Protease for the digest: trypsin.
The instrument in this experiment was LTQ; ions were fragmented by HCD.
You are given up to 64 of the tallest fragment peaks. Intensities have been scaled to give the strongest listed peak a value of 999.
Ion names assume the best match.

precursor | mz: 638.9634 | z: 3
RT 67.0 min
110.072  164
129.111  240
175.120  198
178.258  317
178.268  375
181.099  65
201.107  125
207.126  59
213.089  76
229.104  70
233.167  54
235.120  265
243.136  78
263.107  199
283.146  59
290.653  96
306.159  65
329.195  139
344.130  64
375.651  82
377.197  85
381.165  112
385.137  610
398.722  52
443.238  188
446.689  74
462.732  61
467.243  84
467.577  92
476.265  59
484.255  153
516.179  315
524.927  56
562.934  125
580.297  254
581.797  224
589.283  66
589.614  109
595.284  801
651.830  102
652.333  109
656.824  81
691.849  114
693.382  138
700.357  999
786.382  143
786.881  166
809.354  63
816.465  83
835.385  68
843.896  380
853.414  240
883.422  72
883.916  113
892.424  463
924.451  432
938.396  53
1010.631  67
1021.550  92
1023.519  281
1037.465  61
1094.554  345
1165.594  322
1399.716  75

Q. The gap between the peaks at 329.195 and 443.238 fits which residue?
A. The separation is 114.043, consistent with asparagine (N) at residue mass 114.043.

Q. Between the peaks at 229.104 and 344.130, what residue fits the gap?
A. A gap of 115.026 fits asparagine (N) with deamidation, residue mass 115.027.

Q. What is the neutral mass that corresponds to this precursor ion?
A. 1913.868 Da, from (m/z − 1.00728) × 3.

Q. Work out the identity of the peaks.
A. 175.120 [y1], 329.195 [y3], 443.238 [y4], 580.297 [y5], 290.653 [y5++], 693.382 [y6], 853.414 [y7], 924.451 [y8], 462.732 [y8++], 1023.519 [y9], 1094.554 [y10], 1165.594 [y11], 651.830 [y12++], 1399.716 [y13], 700.357 [y13++], 786.382 [y15++], 843.896 [y16++], 562.934 [y16+++], 892.424 [y17++], 595.284 [y17+++], 229.104 [b2], 344.130 [b3], 516.179 [b5], 375.651 [b7++], 446.689 [b9++], 691.849 [y13-NH3++], 835.385 [y16-NH3++], 883.422 [y17-H2O++], 883.916 [y17-NH3++], 201.107 [a2], 207.126 [int. PH-CO], 213.089 [int. PN[Deamidated]], 235.120 [int. PH], 306.159 [int. PHA], 377.197 [int. PHAA], 385.137 [int. PN[Deamidated]GD], 476.265 [int. PHAAV], 110.072 [imm(H)], 652.333 [y12++ iso1], 786.881 [y15++ iso1]

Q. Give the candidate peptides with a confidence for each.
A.
  MPN[Deamidated]GDPHAAVAC[Carbamidomethyl]LHNGPR, 0.99